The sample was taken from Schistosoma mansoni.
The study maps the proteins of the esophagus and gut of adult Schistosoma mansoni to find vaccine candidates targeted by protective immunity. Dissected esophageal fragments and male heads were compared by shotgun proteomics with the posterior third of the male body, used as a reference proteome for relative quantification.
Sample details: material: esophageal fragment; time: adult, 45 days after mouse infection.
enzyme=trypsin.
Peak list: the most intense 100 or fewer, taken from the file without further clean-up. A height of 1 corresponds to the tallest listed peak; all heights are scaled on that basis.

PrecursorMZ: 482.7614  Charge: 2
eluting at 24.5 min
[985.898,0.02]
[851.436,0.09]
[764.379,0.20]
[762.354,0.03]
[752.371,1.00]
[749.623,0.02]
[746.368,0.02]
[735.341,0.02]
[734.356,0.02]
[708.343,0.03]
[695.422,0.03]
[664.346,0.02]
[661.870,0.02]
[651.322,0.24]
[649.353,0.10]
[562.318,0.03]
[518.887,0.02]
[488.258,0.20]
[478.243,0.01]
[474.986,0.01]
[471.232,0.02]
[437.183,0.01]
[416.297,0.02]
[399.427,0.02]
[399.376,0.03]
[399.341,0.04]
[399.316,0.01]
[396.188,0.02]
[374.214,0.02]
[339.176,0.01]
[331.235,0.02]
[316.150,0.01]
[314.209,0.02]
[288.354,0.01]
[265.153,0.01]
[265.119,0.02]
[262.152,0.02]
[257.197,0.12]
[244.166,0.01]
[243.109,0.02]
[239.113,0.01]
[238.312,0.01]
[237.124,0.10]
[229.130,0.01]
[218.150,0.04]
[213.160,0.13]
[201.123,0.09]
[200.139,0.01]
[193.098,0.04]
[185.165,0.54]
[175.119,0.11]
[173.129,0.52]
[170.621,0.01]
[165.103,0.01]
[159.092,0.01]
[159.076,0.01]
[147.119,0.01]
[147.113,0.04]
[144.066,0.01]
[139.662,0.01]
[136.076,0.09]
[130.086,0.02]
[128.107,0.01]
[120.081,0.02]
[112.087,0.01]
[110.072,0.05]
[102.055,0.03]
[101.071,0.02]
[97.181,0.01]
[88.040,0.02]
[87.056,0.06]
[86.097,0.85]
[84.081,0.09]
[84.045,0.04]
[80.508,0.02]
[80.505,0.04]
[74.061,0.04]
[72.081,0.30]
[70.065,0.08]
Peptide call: LVTYNQAR, probability 0.90
Modified residues: none
Elemental formula: C42H69N13O13
Theoretical neutral mass: 963.5138 Da
Mass error: -5.7 ppm
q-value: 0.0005
Source protein: Tryptophan--tRNA ligase, cytoplasmic (G4VC69)
Position in protein: 194-201
Taxon: Schistosoma mansoni
Measured neutral mass: 963.508 Da
Ions assigned: 72.081 is immonium V; 74.061 is immonium T; 84.045 is immonium Q-NH3; 86.097 is immonium L/I; 87.056 is immonium N; 101.071 is immonium Q; 112.087 is immonium R-NH3; 136.076 is immonium Y; 175.119 is y1; 185.165 is a2; 213.160 is b2; 229.130 is y2-NH3; 237.124 is int(TY-CO); 243.109 is int(NQ); 265.119 is int(TY); 314.209 is b3; 374.214 is y3; 471.232 is y4-NH3; 488.258 is y4; 651.322 is y5; 734.356 is y6-H2O; 735.341 is y6-NH3; 752.371 is y6; 851.436 is y7
Further peaks fit a co-eluting peptide: SLDSGSSLAK, 2+, precursor 482.75. Ions: 147.113 is y1; 201.123 is b2; 218.150 is y2; 316.150 is b3; 331.235 is y3; 562.318 is y6; 649.353 is y7; 764.379 is y8